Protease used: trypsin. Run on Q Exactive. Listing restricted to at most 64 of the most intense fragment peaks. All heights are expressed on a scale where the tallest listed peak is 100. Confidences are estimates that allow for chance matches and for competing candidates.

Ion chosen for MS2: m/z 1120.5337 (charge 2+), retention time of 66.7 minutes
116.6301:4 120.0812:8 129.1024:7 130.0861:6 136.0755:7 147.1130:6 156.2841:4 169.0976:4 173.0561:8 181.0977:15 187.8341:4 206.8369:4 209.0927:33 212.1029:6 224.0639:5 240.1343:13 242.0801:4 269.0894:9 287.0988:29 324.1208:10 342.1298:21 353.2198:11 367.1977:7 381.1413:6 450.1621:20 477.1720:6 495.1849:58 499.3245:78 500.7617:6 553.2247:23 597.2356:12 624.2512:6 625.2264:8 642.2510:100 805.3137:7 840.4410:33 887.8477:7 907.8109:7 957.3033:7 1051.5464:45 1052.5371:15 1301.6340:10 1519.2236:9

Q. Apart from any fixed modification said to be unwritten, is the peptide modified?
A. Yes. Modification(s): cyclisation to pyroglutamate on the N-terminus.

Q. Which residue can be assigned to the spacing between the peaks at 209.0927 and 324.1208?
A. A difference of 115.0281 is observed; it matches aspartate (D), residue mass 115.0269.

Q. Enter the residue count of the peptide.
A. Its length is 21 residues.

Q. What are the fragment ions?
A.
- 147.11: y1
- 499.32: y5
- 840.44: y8
- 1051.55: y10
- 1301.63: y12
- 209.09: b2
- 324.12: b3
- 381.14: b4
- 495.18: b5
- 642.25: b6
- 129.10: y1-H2O
- 130.09: y1-NH3
- 477.17: b5-H2O
- 624.25: b6-H2O
- 625.23: b6-NH3
- 181.10: a2
- 169.10: int PA
- 173.06: int DG
- 212.10: int PN
- 240.13: int PAA
- 287.10: int DGN
- 342.13: int PED
- 353.22: int PAAL
- 553.22: int PNPED
- 120.08: imm F
- 136.08: imm Y

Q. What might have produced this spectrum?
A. [Gln->pyro-Glu]-QPDGNFPTVSYPNPEDPAALK, secure

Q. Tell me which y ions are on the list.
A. y1, y5, y8, y10 and y12.